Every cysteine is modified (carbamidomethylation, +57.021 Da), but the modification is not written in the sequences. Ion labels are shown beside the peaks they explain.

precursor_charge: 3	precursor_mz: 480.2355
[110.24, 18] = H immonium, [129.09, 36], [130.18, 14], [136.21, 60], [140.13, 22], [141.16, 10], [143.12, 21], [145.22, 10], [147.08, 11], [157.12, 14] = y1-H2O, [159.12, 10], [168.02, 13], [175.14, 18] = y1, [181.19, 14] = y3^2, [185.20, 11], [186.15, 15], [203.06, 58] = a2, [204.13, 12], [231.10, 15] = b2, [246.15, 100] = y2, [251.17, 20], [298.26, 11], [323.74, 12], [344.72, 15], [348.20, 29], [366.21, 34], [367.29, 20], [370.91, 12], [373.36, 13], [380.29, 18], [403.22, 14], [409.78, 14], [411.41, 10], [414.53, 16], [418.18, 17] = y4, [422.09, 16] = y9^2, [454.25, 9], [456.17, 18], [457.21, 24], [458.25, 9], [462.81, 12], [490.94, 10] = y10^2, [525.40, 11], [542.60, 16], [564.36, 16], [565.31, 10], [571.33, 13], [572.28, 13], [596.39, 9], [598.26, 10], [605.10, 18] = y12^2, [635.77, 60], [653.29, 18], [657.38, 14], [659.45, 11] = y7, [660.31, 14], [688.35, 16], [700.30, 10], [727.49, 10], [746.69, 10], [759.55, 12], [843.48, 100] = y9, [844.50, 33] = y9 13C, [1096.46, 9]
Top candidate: TEDLHPSGALGDAR
Estimated confidence: near certain, 99%
PTMs: none
Formula: C59H95N19O23
Precursor mass error: -0.1 ppm
Measured neutral mass: 1437.685 Da

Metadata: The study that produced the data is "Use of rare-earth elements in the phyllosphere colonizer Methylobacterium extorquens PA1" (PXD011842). Sample: Methylorubrum extorquens PA1. Sample conditions: strain: PA1; material: bacterial cells. The proteins were cleaved with trypsin. The measurements used Orbitrap Fusion as the mass spectrometer and HCD for fragmentation. Fragment tolerance: 0.5 m/z.